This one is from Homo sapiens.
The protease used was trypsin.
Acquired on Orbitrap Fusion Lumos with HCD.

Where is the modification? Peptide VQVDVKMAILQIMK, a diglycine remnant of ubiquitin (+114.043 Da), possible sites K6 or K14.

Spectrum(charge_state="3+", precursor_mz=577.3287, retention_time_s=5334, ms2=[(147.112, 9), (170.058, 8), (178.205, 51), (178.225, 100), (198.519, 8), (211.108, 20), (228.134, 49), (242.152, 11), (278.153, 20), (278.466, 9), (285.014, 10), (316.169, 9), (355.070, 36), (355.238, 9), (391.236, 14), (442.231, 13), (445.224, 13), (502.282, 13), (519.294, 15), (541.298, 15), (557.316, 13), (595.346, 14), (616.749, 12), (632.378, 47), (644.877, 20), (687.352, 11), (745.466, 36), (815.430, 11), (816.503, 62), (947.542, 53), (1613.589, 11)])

There is a fit between y5 at 632.378, y7 at 816.503 and y8 at 947.542 and K6, and none between y5 at 632.378, y7 at 816.503 and y8 at 947.542 and K14. Answer: K6 (VQVDVK[GG]MAILQIMK).

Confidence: 99%
Ions assigned: y7 816.503 | y8 947.542 | b2 228.134 | y5 632.378 | y6 745.466 | y10^2 644.877 | y2 278.153 | b2-17 211.108 | y4 519.294 | b5 541.298 | y3 391.236 | y9^2 595.346 | int(K[GG]MA) 445.224 | b4 442.231 | int(LQ) 242.152 | int(MAI) 316.169 | y1 147.112